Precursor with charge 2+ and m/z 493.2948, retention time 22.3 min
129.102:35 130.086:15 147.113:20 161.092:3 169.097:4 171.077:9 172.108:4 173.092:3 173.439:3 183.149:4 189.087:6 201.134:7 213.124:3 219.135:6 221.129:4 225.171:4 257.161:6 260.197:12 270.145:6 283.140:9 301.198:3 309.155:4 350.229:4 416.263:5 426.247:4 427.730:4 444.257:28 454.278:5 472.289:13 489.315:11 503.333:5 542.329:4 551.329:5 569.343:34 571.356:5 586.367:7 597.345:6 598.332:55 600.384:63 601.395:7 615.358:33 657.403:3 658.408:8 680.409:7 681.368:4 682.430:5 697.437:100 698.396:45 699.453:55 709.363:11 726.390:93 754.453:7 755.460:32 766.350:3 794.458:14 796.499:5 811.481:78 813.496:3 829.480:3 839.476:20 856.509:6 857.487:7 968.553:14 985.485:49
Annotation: [(147.113, "y(1)+ +K"), (260.197, "y(2)+ +L"), (542.329, "y(5)+ +PGQ"), (829.480, "y(8)+ +LSS"), (444.257, "b(4)+"), (598.332, "b(6)+ +PG"), (726.390, "b(7)+ +Q"), (839.476, "b(8)+ +L"), (129.102, "y(1)-H2O+"), (130.086, "y(1)-NH3+"), (426.247, "b(4)-H2O+"), (709.363, "b(7)-NH3+"), (416.263, "a(4)+"), (698.396, "a(7)+"), (811.481, "a(8)+"), (283.140, "int PGQ")]
Putative peptide: RLSSPGQLK [high]
Theoretical neutral mass: 984.5716 Da | Intensity explained: 42% | From protein: Homeobox protein BarH-like 2 (BARX2, Q9UMQ3) | Species: Homo sapiens | Precursor neutral mass: 984.575 Da

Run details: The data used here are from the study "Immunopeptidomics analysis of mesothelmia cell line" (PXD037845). Organism(s): Homo sapiens. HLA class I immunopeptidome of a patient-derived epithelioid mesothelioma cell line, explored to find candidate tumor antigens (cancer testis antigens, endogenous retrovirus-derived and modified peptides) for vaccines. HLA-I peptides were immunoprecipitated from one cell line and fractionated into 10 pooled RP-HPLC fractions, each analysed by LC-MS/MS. A protease was not used on the sample before the peptides were measured. What were the spectra measured on? Orbitrap Fusion.